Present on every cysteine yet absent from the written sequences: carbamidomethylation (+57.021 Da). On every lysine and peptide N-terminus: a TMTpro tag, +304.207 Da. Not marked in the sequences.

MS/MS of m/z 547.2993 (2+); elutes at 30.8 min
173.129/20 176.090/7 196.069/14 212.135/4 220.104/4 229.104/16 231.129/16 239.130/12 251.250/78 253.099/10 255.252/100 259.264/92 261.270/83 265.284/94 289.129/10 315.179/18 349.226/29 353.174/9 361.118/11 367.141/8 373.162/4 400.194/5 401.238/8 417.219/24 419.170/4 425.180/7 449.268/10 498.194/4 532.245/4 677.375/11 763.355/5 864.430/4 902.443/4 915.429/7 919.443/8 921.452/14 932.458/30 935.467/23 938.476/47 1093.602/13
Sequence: GSLDQNR
Posterior probability: 0.90
Other possibilities: nothing close
Formula: C38[13C]7H77N13[15N]2O16
Precursor error: -0.7 ppm
Backbone bonds with an ion: 3 of 6
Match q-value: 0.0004
Source protein: Glutathione synthetase (Gss, G3HAP7)
Protein positions: 246-252
Protein's organism: Cricetulus griseus
Neutral mass: 1092.584 Da
Fragment annotation: {"417.219": "y3", "532.245": "y4", "449.268": "b2", "677.375": "b4", "400.194": "y3-NH3", "902.443": "b6-NH3"}

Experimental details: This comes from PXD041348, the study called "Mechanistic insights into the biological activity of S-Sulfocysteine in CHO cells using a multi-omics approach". Species sampled: Cricetulus griseus. Sample conditions: run type: fraction series; strain: CHO-K1 GS; material: cells; extract: tryptic peptides, high pH reversed-phase fraction; fraction: fraction 1. Proteins were proteolysed with trypsin. The data come from timsTOF Pro.